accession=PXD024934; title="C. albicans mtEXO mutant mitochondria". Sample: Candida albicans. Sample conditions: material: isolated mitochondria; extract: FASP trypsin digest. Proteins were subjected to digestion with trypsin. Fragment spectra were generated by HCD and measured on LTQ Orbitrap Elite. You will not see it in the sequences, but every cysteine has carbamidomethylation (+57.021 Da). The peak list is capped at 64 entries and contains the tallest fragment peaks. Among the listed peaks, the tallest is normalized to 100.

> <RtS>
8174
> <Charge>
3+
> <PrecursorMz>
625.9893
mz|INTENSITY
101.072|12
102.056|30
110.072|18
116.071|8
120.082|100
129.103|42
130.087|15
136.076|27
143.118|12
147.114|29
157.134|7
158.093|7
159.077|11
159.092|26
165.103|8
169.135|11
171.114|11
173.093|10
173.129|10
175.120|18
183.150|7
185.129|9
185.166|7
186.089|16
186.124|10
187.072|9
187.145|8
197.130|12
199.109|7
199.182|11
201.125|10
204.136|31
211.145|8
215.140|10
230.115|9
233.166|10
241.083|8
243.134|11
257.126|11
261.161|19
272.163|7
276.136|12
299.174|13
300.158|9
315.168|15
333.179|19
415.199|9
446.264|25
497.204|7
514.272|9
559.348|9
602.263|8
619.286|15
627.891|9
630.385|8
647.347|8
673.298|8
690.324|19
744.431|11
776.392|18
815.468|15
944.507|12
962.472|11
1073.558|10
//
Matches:
1) FQSAANALEEANAIIEGK, firm
Calculated monoisotopic mass: 1874.9374 Da; Explained intensity: 54%; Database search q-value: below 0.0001; Taxon: Candida albicans
Fragment assignments:
* 101.072 = immonium Q
* 102.056 = immonium E
* 120.082 = immonium F
* 129.103 = y1-18
* 130.087 = y1-17
* 147.114 = y1
* 186.124 = y2-18
* 204.136 = y2
* 230.115 = int. SAA
* 257.126 = int. AAN
* 276.136 = b2
* 299.174 = int. NAL
* 300.158 = int. IEG
* 315.168 = y3-18
* 333.179 = y3
* 446.264 = y4
* 559.348 = y5
* 602.263 = b6-17
* 619.286 = b6
* 630.385 = y6
* 673.298 = b7-17
* 690.324 = b7
* 744.431 = y7
* 815.468 = y8
* 944.507 = y9
* 1073.558 = y10